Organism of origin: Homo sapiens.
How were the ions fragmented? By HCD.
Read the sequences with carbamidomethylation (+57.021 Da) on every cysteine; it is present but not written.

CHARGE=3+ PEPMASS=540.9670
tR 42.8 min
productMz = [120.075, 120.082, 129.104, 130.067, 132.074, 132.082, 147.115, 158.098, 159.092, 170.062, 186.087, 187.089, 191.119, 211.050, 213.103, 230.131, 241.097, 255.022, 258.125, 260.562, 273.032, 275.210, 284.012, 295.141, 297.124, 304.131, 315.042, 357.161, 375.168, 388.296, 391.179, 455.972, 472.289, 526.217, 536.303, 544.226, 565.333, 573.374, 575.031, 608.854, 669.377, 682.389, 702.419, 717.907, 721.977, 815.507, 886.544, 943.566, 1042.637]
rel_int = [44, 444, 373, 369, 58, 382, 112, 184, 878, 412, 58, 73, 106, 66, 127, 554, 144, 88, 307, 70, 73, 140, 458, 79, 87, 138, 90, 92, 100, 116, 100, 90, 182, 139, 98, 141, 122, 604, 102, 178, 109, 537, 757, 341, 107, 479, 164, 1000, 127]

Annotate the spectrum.
  147.115 y1
  275.210 y2
  388.296 y3
  573.374 y5
  702.419 y6
  815.507 y7
  886.544 y8
  943.566 y9
  472.289 y9²⁺
  1042.637 y10
  565.333 y11²⁺
  608.854 y12²⁺
  682.389 y13²⁺
  717.907 y14²⁺
  258.125 b2
  129.104 y1-H2O
  230.131 a2
  186.087 internal GQ
  120.082 Imm-F
  159.092 Imm-W

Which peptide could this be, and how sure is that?
1. WAFSSVGALEGQLKK [99%]

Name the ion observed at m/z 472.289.
Identity of m/z 472.289: y9²⁺ - the last 9 residues (GALEGQLKK), charge 2+.

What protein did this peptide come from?
Cathepsin K (CTSK, P43235), residues 140 to 154.

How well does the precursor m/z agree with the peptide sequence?
Calculated m/z 540.9630 implies an error of +7.4 ppm.